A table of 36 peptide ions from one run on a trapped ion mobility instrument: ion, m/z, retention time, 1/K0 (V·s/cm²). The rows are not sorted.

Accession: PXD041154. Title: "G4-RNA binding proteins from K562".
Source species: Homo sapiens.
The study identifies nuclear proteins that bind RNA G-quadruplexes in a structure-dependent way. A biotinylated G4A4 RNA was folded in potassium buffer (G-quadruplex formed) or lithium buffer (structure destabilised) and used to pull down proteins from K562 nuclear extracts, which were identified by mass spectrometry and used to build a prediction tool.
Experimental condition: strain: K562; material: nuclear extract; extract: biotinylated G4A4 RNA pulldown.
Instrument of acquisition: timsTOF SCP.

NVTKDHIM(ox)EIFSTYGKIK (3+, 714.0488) RT 26.7 min; 1/K0 = 0.967
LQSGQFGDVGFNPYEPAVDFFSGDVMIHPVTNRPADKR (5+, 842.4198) RT 40.3 min; 1/K0 = 1.034
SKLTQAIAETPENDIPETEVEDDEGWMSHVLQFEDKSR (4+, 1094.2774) RT 38.8 min; 1/K0 = 0.992
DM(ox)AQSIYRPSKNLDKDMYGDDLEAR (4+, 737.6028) RT 21.4 min; 1/K0 = 0.957
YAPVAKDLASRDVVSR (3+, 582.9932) RT 17.0 min; 1/K0 = 0.878
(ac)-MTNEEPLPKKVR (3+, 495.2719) RT 16.3 min; 1/K0 = 0.767
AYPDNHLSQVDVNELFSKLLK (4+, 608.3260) RT 39.7 min; 1/K0 = 0.882
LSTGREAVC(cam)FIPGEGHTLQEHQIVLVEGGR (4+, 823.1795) RT 27.2 min; 1/K0 = 1.013
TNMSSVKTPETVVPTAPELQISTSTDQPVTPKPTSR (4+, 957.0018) RT 25.9 min; 1/K0 = 1.103
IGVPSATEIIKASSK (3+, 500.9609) RT 26.0 min; 1/K0 = 0.823
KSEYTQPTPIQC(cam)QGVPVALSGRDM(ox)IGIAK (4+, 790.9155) RT 25.1 min; 1/K0 = 1.014
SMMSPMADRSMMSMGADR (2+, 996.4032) RT 25.7 min; 1/K0 = 1.162
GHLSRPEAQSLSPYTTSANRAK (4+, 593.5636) RT 14.5 min; 1/K0 = 0.939
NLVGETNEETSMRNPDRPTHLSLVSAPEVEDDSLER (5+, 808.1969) RT 25.7 min; 1/K0 = 1.017
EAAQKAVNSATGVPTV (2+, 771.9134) RT 18.7 min; 1/K0 = 1.008
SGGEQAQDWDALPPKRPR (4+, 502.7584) RT 16.7 min; 1/K0 = 0.755
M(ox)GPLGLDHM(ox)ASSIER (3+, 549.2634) RT 18.1 min; 1/K0 = 0.814
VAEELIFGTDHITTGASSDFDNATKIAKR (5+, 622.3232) RT 29.1 min; 1/K0 = 0.887
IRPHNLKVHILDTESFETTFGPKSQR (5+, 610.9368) RT 23.9 min; 1/K0 = 0.917
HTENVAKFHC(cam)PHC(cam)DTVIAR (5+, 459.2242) RT 13.3 min; 1/K0 = 0.796
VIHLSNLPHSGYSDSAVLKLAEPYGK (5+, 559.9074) RT 28.6 min; 1/K0 = 0.874
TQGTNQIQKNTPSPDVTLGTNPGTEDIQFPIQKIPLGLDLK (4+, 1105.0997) RT 38.0 min; 1/K0 = 0.995
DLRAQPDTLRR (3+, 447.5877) RT 12.4 min; 1/K0 = 0.750
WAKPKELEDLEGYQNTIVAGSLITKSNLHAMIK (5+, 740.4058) RT 34.8 min; 1/K0 = 1.010
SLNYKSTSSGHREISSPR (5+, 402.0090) RT 10.3 min; 1/K0 = 0.741
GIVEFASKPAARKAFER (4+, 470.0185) RT 17.6 min; 1/K0 = 0.771
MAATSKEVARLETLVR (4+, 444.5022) RT 26.1 min; 1/K0 = 0.790
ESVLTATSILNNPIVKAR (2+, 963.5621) RT 32.7 min; 1/K0 = 1.196
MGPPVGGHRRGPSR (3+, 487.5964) RT 7.1 min; 1/K0 = 0.738
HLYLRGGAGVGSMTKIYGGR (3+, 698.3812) RT 20.1 min; 1/K0 = 0.987
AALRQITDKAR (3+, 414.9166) RT 10.9 min; 1/K0 = 0.743
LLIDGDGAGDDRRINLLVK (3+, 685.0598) RT 27.4 min; 1/K0 = 0.962
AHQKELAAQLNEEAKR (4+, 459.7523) RT 12.3 min; 1/K0 = 0.773
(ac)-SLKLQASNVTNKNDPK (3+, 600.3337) RT 16.3 min; 1/K0 = 0.895
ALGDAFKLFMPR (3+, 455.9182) RT 39.7 min; 1/K0 = 0.783
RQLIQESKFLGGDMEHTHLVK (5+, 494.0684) RT 21.3 min; 1/K0 = 0.783